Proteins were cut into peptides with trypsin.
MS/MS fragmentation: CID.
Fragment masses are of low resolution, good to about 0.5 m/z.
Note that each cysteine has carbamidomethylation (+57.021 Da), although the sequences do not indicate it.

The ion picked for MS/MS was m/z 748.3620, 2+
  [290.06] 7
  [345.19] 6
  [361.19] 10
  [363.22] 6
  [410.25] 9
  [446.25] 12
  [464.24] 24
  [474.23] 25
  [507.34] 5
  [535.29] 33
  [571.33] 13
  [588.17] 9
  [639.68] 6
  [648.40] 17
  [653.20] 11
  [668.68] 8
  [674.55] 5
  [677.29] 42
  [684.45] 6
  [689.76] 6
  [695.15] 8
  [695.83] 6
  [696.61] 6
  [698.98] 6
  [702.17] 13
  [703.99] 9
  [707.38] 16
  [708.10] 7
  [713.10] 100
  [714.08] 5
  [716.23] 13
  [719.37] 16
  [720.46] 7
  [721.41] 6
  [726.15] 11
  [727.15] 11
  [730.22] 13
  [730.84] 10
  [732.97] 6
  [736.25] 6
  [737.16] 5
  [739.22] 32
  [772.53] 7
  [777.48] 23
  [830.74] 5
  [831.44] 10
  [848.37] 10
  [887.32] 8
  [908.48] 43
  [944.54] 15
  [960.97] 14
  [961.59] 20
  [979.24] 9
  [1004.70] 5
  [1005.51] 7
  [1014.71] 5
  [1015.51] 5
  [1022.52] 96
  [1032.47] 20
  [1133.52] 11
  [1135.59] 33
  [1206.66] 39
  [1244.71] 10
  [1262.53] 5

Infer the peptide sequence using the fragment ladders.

With a charge of 2+, the precursor at m/z 748.3620 amounts to 1494.709 Da as a neutral molecule.

y series, C-terminal end first, starting from the mass of water plus a proton (19.018):
y? 363.22: +344.20 = a gap (residues unknown)
y? 464.24: +101.02 = T
y? 535.29: +71.05 = A
y? 648.40: +113.11 = L/I
y? 777.48: +129.08 = E
y? 908.48: +131.00 = M
y? 1022.52: +114.04 = N
y? 1135.59: +113.07 = L/I
y? 1206.66: +71.07 = A
From the last y ion to the intact peptide (MH+): 289.06 = a mass that would fit C(+57.02) + E

Reading the b ions from the N-terminus, with a proton (1.007) as the start:
b? 290.06: +289.05 = a mass that would fit C(+57.02) + E
b? 361.19: +71.13 = A
b? 474.23: +113.04 = L/I
b? 588.17: +113.94 = N
b? 719.37: +131.20 = M
b? 848.37: +129.00 = E
b? 961.59: +113.22 = L/I
b? 1032.47: +70.88 = A
b? 1133.52: +101.05 = T
b? 1262.53: +129.01 = E
Interval from the last b ion to the full peptide (MH+ less H2O): 215.18 = a mass that would fit K/Q + S, or N + T

So far the sequence reads (289.05 Da)ALNMELATE(215.18 Da), with masses in place of the unread parts. L is written for L/I.

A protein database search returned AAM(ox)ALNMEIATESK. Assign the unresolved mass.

AAM(ox) accounts for the 289.05 gap (calc. 289.110).
SK accounts for the 215.18 gap (calc. 215.127).
Calculated mass 1494.706 Da; observed 1494.709 Da.

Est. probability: 0.99
Interpreted peaks: b3 (290.06), y3-H2O (345.19), b4 (361.19), y3 (363.22), a5 or y4-H2O (446.25), y4 (464.24), b5 (474.23), y5 (535.29), b6-NH3 (571.33), b6 (588.17), y6 (648.40), y12++ (677.29), y13-H2O++ (703.99), y13++ (713.10), b7 (719.37), b7 13C (720.46), parent-H2O++ (739.22), y7 (777.48), b8-NH3 (831.44), b8 (848.37), y8 (908.48), b9-NH3 (944.54), b9 (961.59), y9-NH3 (1005.51), b10-NH3 (1015.51), y9 (1022.52), b10 (1032.47), b11 (1133.52), y10 (1135.59), y11 (1206.66), b12 (1262.53)